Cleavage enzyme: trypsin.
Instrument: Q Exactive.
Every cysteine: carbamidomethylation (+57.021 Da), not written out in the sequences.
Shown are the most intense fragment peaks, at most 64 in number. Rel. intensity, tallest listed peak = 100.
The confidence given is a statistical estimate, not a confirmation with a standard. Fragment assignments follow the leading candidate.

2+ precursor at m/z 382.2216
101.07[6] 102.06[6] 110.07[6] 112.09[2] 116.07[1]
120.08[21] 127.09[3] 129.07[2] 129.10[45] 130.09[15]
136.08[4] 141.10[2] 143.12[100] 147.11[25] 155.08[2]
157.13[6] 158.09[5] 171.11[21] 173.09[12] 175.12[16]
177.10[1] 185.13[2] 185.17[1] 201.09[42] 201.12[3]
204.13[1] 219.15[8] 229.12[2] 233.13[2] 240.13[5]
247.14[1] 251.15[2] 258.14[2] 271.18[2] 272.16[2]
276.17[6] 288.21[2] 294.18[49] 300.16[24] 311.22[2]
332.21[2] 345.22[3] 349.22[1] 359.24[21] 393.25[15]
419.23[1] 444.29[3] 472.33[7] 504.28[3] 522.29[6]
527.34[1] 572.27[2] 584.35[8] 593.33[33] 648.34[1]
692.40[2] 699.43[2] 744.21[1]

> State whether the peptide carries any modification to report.
The answer is no.

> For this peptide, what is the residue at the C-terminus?
K (lysine).

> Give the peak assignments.
y1	147.11
y2	294.18
y3	393.25
y4	522.29
y5	593.33
y6	692.40
b2	171.11
y1-18	129.10
y1-17	130.09
y2-18	276.17
y4-18	504.28
a2	143.12
internal-AE-28	173.09
internal-AE	201.09
internal-EV-28	201.12
internal-VF-28	219.15
internal-EV	229.12
internal-VF	247.14
internal-VAE	300.16
Imm-E	102.06
Imm-F	120.08

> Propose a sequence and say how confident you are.
AVAEVFK
Chance of being right: 99%

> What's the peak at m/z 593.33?
Peak at m/z 593.33, assigned y5: the last 5 residues (AEVFK), charge 1+.